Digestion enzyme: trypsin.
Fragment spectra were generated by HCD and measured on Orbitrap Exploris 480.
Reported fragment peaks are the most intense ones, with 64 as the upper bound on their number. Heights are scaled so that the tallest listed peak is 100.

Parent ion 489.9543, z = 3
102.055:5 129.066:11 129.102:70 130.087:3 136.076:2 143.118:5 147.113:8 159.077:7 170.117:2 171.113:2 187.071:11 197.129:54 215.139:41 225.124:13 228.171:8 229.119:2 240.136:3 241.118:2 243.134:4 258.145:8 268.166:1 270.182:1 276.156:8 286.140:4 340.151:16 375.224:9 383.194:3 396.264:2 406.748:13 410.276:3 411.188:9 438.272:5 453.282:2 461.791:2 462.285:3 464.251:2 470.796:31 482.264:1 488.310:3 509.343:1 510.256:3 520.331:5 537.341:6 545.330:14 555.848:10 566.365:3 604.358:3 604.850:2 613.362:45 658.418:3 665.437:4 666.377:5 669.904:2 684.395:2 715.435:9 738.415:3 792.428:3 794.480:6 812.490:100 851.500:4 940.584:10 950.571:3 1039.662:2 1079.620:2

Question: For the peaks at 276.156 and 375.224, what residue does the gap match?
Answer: gap=99.068; residue=valine (V); residue mass=99.068

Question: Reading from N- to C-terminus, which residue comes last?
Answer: Lysine [K].

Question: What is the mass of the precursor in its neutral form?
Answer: Applying (m/z − 1.00728) × 3 yields 1466.841 Da.

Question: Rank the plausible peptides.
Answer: EIDAVKPGLGLVEK
Confidence: high
Alternatives: none in contention

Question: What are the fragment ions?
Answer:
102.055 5 a1
129.066 11 ?
129.102 70 y1-H2O
130.087 3 y1-NH3
136.076 2 ?
143.118 5 AV-CO internal
147.113 8 y1
159.077 7 DA-CO internal
170.117 2 ?
171.113 2 AV internal
187.071 11 DA internal
197.129 54 ?
215.139 41 a2
225.124 13 b2-H2O
228.171 8 VK internal
229.119 2 ID internal
240.136 3 ?
241.118 2 ?
243.134 4 b2
258.145 8 y2-H2O
268.166 1 PGL internal
270.182 1 GLV internal
276.156 8 y2
286.140 4 DAV internal
340.151 16 b3-H2O
375.224 9 y3
383.194 3 ?
396.264 2 AVKP internal
406.748 13 y8²⁺
410.276 3 ?
411.188 9 b4-H2O
438.272 5 PGLGL internal
453.282 2 ?
461.791 2 y9-H2O²⁺
462.285 3 y9-NH3²⁺
464.251 2 ?
470.796 31 y9²⁺
482.264 1 b10-NH3²⁺
488.310 3 y4
509.343 1 ?
510.256 3 b5-H2O
520.331 5 y10²⁺
537.341 6 PGLGLV internal
545.330 14 y5
555.848 10 y11²⁺
566.365 3 ?
604.358 3 y12-H2O²⁺
604.850 2 y12-NH3²⁺
613.362 45 y12²⁺
658.418 3 y6
665.437 4 ?
666.377 5 ?
669.904 2 y13²⁺
684.395 2 ?
715.435 9 y7
738.415 3 ?
792.428 3 b8-H2O
794.480 6 y8-H2O
812.490 100 y8
851.500 4 ?
940.584 10 y9
950.571 3 ?
1039.662 2 y10
1079.620 2 ?

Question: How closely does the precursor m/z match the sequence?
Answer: +4.5 ppm, based on a calculated m/z of 489.9521.

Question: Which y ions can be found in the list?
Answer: y1, y2, y3, y4, y5, y6, y7, y8, y9, y10, y11, y12 and y13.